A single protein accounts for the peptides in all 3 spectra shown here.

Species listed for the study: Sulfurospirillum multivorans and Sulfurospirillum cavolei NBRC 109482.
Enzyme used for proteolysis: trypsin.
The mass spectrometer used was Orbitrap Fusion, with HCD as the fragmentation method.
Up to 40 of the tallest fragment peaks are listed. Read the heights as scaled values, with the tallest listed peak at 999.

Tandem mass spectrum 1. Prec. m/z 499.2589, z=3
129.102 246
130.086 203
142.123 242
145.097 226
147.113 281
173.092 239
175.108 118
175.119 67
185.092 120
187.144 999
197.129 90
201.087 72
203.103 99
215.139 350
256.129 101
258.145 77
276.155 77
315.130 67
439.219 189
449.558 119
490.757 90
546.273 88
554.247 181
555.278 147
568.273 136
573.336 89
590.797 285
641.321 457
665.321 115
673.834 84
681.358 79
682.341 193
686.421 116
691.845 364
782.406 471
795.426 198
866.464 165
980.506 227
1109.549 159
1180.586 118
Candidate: ITTAENALKDYEK - very high
Peak annotations:
129.102 246 y1-H2O
130.086 203 y1-NH3
142.123 242 unassigned
145.097 226 int TA-CO
147.113 281 y1
173.092 239 int TA
175.108 118 int TT-CO
175.119 67 unassigned
185.092 120 int TT-H2O
187.144 999 a2
197.129 90 b2-H2O
201.087 72 int AE
203.103 99 int TT
215.139 350 b2
256.129 101 unassigned
258.145 77 y2-H2O
276.155 77 y2
315.130 67 int AEN
439.219 189 y3
449.558 119 unassigned
490.757 90 y8²⁺
546.273 88 y9-H2O²⁺
554.247 181 y4
555.278 147 y9²⁺
568.273 136 unassigned
573.336 89 unassigned
590.797 285 y10²⁺
641.321 457 y11²⁺
665.321 115 y5-NH3
673.834 84 unassigned
681.358 79 unassigned
682.341 193 y5
686.421 116 unassigned
691.845 364 y12²⁺
782.406 471 unassigned
795.426 198 y6
866.464 165 y7
980.506 227 y8
1109.549 159 y9
1180.586 118 y10

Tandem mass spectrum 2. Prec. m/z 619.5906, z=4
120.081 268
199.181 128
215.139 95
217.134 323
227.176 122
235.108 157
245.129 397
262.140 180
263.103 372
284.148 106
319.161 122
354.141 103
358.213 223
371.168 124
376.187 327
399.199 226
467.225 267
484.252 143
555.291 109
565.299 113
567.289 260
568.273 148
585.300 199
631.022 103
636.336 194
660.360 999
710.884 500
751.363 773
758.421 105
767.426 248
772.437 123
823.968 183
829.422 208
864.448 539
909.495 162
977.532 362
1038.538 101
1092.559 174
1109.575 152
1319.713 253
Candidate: QGANLTPFILTPLAEHFLIHDK - very high
Peak annotations:
120.081 268 F immonium
199.181 128 int IL-CO
215.139 95 int LT
217.134 323 int PF-CO
227.176 122 int IL
235.108 157 unassigned
245.129 397 int PF
262.140 180 y2
263.103 372 unassigned
284.148 106 unassigned
319.161 122 unassigned
354.141 103 b4-NH3
358.213 223 int PFI
371.168 124 b4
376.187 327 unassigned
399.199 226 y3
467.225 267 b5-NH3
484.252 143 b5
555.291 109 y9²⁺
565.299 113 unassigned
567.289 260 b6-H2O
568.273 148 b6-NH3
585.300 199 b6
631.022 103 y16³⁺
636.336 194 unassigned
660.360 999 y11²⁺
710.884 500 y12²⁺
751.363 773 unassigned
758.421 105 y13-H2O²⁺
767.426 248 y13²⁺
772.437 123 y6
823.968 183 y14²⁺
829.422 208 b8
864.448 539 unassigned
909.495 162 y7
977.532 362 unassigned
1038.538 101 y8
1092.559 174 y9-NH3
1109.575 152 y9
1319.713 253 y11
Likely interfering peptide: FDLLDAFVDGK/2 at m/z 620.32, with b2 263.103, y3 319.161, b3 376.187, y5 565.299, y6 636.336, y7 751.363, y8 864.448, y9 977.532

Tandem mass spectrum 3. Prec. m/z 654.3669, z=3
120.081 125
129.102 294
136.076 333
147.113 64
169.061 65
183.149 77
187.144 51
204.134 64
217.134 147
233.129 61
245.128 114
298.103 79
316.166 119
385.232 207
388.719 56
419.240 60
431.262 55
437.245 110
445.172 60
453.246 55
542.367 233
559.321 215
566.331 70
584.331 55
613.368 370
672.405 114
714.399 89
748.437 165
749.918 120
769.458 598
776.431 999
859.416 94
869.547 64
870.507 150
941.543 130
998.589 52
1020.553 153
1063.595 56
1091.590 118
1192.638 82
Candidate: RLETLYPFATPLGANIGK - very high
Peak annotations:
120.081 125 F immonium
129.102 294 y1-H2O
136.076 333 Y immonium
147.113 64 y1
169.061 65 unassigned
183.149 77 unassigned
187.144 51 unassigned
204.134 64 y2
217.134 147 int PF-CO
233.129 61 unassigned
245.128 114 int PF
298.103 79 unassigned
316.166 119 int PFA
385.232 207 y8²⁺
388.719 56 b6²⁺
419.240 60 unassigned
431.262 55 y4
437.245 110 b7²⁺
445.172 60 unassigned
453.246 55 int PLGAN
542.367 233 unassigned
559.321 215 y6
566.331 70 int PLGANI
584.331 55 y12-H2O²⁺
613.368 370 b5
672.405 114 y7
714.399 89 unassigned
748.437 165 a6
749.918 120 unassigned
769.458 598 y8
776.431 999 b6
859.416 94 unassigned
869.547 64 unassigned
870.507 150 y9
941.543 130 y10
998.589 52 unassigned
1020.553 153 b8
1063.595 56 a9
1091.590 118 b9
1192.638 82 b10

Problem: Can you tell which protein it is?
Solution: Dihydroorotate dehydrogenase (quinone) (pyrD, A0AA86E2H2, Sulfurospirillum multivorans).

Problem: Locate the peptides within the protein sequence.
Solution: QGANLTPFILTPLAEHFLIHDK (30-51), RLETLYPFATPLGANIGK (134-151), ITTAENALKDYEK (154-166).

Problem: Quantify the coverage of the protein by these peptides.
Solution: They cover 15% of the protein, 53 of its 354 residues.